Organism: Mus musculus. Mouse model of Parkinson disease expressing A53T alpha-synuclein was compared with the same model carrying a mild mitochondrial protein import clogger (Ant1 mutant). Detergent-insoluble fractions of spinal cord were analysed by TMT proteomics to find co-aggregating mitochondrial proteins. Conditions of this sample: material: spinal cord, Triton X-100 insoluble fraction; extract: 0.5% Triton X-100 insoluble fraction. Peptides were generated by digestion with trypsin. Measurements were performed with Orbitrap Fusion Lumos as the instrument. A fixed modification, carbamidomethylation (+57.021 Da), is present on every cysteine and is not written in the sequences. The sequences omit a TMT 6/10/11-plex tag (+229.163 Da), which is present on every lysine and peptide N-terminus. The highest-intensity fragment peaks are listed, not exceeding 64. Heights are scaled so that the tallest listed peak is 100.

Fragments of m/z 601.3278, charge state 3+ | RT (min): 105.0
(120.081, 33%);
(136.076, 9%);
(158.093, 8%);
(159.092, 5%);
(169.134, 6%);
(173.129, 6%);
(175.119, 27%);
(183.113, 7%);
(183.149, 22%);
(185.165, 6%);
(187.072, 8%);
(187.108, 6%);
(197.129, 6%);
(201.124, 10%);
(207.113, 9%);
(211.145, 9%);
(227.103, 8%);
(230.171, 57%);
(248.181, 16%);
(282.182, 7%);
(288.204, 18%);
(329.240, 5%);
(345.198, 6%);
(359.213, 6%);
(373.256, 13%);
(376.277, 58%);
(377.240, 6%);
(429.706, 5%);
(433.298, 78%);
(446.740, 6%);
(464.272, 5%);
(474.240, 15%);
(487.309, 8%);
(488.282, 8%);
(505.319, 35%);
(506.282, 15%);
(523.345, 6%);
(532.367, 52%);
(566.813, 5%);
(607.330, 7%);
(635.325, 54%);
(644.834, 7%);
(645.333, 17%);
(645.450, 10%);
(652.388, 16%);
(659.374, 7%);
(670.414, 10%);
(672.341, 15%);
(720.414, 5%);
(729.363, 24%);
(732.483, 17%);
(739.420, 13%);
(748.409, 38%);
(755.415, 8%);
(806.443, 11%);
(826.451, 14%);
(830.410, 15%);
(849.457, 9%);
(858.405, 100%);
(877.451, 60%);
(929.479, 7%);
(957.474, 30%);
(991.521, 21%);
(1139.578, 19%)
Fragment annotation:
immonium F 120.081
whole tag 230.171
y1 376.277
b1 377.240
y2-H2O 487.309
y2 505.319
b2 506.282
a3 607.330
b3 635.325
y3 652.388
a4 720.414
y4 739.420
b4 748.409
y5 826.451
a5 849.457
b5 877.451
Leading candidate: FEELEVSSFEK
Confidence in the match: very high, 99%
Close rivals: none
Monoisotopic mass: 1800.9551 Da; Precursor error: +3.6 ppm; Share of listed intensity explained: 37%; Stretches of unproven order: none